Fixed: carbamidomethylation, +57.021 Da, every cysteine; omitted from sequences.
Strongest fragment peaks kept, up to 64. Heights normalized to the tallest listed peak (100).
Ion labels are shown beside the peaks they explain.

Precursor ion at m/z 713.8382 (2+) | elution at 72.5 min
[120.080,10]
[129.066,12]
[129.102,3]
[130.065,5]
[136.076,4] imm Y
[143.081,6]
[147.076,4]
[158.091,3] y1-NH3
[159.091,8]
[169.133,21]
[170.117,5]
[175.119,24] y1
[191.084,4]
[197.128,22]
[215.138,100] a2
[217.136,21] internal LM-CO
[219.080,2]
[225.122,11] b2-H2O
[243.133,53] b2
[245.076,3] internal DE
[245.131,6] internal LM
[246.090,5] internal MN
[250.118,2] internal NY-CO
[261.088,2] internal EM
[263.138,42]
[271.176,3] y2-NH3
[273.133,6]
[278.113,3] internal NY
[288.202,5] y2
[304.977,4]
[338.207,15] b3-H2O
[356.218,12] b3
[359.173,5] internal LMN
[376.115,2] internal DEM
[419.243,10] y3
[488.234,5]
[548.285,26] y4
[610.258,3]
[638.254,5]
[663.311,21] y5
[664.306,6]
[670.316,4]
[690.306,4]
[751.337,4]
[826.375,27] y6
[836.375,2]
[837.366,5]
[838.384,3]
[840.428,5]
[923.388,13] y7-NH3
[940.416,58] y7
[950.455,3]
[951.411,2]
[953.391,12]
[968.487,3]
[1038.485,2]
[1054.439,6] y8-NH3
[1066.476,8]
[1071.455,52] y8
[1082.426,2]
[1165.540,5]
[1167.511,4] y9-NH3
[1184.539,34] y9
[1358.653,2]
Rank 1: EILMNYDEMLR (99%)
PTMs: none
Backbone bonds with an ion: 9 of 10
Protein's organism: Mus musculus
Measured neutral mass: 1425.662 Da

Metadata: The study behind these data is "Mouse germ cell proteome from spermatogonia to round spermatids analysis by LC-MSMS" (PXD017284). The sample comes from Mus musculus. Proteomic profiling of mouse male germ cells isolated at nine sub-stages of spermatogenesis, from spermatogonia through meiosis to round spermatids. Each sample's peptides were split into five high-pH fractions and each fraction was analysed three times. Proteolytic enzyme: trypsin. Measured on Q Exactive HF (HCD).